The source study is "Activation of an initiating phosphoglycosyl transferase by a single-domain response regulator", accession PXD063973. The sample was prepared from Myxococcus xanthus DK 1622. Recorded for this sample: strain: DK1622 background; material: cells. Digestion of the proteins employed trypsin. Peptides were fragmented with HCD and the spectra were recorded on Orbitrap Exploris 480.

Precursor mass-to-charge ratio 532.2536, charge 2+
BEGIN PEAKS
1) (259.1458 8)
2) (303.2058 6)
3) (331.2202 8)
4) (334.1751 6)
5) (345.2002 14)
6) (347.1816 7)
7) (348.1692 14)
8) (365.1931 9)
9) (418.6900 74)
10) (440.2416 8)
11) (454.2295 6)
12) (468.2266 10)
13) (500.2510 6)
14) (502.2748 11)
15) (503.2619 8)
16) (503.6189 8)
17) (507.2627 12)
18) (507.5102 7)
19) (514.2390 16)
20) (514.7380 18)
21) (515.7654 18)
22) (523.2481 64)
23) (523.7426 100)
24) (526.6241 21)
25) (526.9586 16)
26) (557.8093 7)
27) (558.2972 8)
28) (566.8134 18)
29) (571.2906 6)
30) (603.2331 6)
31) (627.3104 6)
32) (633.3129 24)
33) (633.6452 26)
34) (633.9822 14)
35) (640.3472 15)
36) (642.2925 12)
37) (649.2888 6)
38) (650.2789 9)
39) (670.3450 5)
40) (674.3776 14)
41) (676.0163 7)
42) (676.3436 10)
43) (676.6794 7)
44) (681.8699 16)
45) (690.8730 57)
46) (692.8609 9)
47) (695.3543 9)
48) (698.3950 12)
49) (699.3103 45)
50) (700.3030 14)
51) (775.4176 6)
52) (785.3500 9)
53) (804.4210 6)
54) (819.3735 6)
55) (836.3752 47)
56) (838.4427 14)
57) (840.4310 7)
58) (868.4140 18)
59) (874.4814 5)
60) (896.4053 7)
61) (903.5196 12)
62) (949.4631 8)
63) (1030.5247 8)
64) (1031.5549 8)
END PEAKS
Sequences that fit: {"QVHGGMGYSK": "99%"}
Mods: none
Chemical formula: C45H70N14O14S
Monoisotopic mass: 1062.4917 Da
Precursor error: +0.9 ppm
Bond coverage: 5 of 9
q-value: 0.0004
Protein: Cyclohexane-1-carbonyl-CoA dehydrogenase (MXAN_3797, Q1D5U4)
Cleavage: one end was not made by the enzyme
Order taken from the database: G5-M6, G7-K10
Ions assigned:
- y_4, 454.2295
- y_6 +GM, 642.2925
- y_7 +G, 699.3103
- y_8 +H, 836.3752
- y_8++, 418.6900
- y_9++ +V, 468.2266
- b_3 +QVH, 365.1931
- b_3-H2O, 347.1816
- b_3-NH3, 348.1692
- b_7-H2O, 649.2888
- precursor-H2O++, 523.2481
- precursor-NH3++, 523.7426